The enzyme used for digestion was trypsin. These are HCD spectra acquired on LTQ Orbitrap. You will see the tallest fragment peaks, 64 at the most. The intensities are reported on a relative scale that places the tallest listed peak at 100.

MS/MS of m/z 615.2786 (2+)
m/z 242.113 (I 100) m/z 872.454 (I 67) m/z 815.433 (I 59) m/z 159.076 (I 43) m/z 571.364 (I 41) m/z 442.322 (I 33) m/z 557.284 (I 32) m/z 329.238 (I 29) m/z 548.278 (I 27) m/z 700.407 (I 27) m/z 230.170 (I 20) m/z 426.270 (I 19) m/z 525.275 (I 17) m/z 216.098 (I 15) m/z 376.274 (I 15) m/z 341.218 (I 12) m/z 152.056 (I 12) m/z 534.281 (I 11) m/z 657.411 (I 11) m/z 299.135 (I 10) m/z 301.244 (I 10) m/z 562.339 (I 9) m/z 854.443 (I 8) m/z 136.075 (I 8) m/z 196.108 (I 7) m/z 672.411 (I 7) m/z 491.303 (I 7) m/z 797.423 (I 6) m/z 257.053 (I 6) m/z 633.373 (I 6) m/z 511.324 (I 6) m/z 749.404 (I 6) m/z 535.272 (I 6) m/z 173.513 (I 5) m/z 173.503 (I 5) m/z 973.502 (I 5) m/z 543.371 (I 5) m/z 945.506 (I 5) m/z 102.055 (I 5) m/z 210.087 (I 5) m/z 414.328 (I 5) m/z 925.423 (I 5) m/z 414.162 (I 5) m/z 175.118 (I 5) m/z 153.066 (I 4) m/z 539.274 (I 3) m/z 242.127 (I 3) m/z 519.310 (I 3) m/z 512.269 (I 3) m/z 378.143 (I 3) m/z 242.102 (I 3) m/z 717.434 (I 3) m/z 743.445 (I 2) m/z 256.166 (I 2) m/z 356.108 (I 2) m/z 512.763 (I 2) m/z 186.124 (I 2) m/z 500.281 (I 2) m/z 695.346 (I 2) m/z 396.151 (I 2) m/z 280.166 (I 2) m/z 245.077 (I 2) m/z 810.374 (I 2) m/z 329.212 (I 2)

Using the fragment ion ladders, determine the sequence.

Precursor: m/z 615.2786; charge: 2+; neutral mass: 1228.543 Da.

b series (read from the N-terminus; start 1.007, a proton):
b1 329.238: +328.231 = V with the terminal +229.16
b2 442.322: +113.084 = L/I
b3 571.364: +129.042 = E
b4 700.407: +129.043 = E
b5 815.433: +115.026 = D
b6 872.454: +57.021 = G
b7 973.502: +101.048 = T
The last b ion falls 238.04 short of MH+ minus water, which corresponds to a gap that this step does not resolve

Sequence with mass gaps: [+229.1629]-VLEEDGT{238.04}. Each L may be isoleucine.

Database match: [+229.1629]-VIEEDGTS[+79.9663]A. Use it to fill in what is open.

- S[+79.9663]A: calculated 238.035, observed 238.04
Calculated mass 1228.543 Da; observed 1228.543 Da.

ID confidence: very high, 99%
Assignments: 257.053 (y(2) +S[+79.9663]A); 329.238 (b(1) +[+229.1629]-V); 442.322 (b(2) +I); 571.364 (b(3) +E); 700.407 (b(4) +E); 815.433 (b(5) +D); 872.454 (b(6) +G); 973.502 (b(7) +T); 159.076 (y(2)-H3PO4); 797.423 (b(5)-H2O); 854.443 (b(6)-H2O); 301.244 (a(1)); 414.328 (a(2)); 543.371 (a(3)); 672.411 (a(4)); 945.506 (a(7)); 245.077 (internal ED); 102.055 (imm E); 230.170 (whole tag)